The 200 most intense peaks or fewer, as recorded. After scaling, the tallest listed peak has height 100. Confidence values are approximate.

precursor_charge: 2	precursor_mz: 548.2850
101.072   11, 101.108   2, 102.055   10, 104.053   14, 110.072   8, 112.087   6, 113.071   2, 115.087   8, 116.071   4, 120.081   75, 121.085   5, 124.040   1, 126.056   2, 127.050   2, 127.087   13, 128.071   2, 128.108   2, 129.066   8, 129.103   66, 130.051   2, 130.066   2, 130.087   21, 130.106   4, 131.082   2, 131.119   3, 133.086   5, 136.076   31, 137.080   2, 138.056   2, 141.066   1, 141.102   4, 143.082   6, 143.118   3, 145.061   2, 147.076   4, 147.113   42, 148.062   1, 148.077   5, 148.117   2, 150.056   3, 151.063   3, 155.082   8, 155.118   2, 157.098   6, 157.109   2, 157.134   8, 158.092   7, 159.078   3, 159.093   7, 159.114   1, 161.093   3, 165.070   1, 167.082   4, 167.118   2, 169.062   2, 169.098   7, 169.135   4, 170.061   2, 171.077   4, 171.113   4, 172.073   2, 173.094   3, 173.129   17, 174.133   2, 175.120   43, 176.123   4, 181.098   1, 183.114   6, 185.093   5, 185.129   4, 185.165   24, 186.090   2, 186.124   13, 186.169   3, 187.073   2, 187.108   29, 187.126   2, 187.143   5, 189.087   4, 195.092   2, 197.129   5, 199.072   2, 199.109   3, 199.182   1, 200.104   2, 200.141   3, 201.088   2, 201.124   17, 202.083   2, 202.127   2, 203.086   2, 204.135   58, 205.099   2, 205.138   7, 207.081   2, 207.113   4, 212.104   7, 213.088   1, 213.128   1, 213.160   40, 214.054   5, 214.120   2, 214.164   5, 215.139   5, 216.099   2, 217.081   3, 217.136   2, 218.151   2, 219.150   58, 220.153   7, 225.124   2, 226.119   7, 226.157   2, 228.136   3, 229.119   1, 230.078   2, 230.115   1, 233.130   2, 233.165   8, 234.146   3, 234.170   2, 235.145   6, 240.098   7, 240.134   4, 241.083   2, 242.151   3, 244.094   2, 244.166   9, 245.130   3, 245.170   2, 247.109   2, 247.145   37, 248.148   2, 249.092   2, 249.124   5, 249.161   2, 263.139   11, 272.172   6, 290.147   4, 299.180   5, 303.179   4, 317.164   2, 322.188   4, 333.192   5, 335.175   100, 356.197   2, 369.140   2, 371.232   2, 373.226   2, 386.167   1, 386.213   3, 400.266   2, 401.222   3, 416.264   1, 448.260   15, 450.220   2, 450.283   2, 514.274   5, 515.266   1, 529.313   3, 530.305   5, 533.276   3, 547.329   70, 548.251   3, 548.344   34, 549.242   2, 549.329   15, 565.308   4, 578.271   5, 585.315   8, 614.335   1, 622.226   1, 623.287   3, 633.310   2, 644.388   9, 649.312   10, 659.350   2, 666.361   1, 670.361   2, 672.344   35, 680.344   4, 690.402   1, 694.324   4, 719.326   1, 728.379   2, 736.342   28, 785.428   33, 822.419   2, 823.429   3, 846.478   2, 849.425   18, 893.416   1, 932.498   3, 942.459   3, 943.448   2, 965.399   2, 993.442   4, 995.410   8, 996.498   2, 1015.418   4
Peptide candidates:
* VFLSAQM(ox)QR: 99%
Modifications: oxidation on M7; Theoretical neutral mass: 1094.5543 Da; Mass error: +1.1 ppm; Share of listed intensity explained: 28%; Bond coverage: 8 of 8; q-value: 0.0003; Source protein: Protein ITPRID2 (ITPRID2, P28290); Residues: 218-226; Protein's organism: Homo sapiens; Precursor neutral mass: 1094.555 Da
Fragment assignments:
ion	m/z
immonium Q	101.072
immonium M	104.053
immonium R-NH3	112.087
immonium F	120.081
immonium F+i	121.085
y1-H2O	157.109
y1-NH3	158.092
y1	175.120
y1+i	176.123
a2	219.150
a2+i	220.153
b2	247.145
b2+i	248.148
y2	303.179
y3-CH4SO	386.213
y3	450.220
y4-CH4SO	514.274
y4	578.271
y5-CH4SO	585.315
y5	649.312
y6-CH4SO	672.344
y6	736.342
y7-CH4SO	785.428
y7	849.425
y8-CH4SO	932.498
y8	996.498

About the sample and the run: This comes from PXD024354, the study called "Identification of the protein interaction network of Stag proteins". Organism: Homo sapiens. The digestion used trypsin. Which instrument? Q Exactive. Fragment m/z values are singly charged equivalents where a charge could be assigned, and as recorded otherwise.